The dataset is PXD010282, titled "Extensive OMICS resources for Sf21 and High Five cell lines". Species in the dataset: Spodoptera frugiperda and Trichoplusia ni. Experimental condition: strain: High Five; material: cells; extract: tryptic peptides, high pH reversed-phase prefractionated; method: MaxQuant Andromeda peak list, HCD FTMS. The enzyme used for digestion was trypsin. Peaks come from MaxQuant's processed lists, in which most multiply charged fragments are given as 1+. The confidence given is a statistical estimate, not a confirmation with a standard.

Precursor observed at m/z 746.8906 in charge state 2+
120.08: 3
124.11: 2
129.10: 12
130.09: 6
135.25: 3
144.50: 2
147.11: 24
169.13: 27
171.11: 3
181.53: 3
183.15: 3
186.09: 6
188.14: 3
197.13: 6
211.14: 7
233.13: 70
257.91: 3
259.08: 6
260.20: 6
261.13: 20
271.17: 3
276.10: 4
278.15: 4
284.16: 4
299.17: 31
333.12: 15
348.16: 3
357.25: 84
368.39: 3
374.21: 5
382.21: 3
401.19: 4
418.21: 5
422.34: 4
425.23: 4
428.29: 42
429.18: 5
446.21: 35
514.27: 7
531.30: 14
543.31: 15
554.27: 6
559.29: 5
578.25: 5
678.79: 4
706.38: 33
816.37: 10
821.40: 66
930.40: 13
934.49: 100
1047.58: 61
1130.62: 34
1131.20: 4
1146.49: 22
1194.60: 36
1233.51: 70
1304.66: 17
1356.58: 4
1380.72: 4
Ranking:
1. LGQM[+15.9949]ILDYDAPLK 99%
Elemental formula: C67H109N15O21S
Theoretical neutral mass: 1491.7643 Da
Mass error: +1.6 ppm
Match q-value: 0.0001
Order taken from the database: L1-G2
Explained peaks:
934.49  y(8)
357.25  y(3)
233.13  int(M[+15.9949]I-CO)
821.40  y(7)
1047.58  y(9)
428.29  y(4)
1194.60  y(10)
446.21  b(4)
1130.62  y(10)-CH4SO
706.38  y(6)
299.17  b(3)
147.11  y(1)
261.13  int(M[+15.9949]I)
1304.66  y(11)-H2O
543.31  y(5)
333.12  int(GQM[+15.9949])
531.30  a(5)
129.10  y(1)-H2O
211.14  int(PL)
186.09  int(GQ)
260.20  y(2)
130.09  y(1)-NH3
374.21  int(M[+15.9949]IL)
559.29  b(5)
429.18  b(4)-NH3
418.21  a(4)
276.10  int(QM[+15.9949])
183.15  int(PL-CO)
171.11  b(2)
271.17  a(3)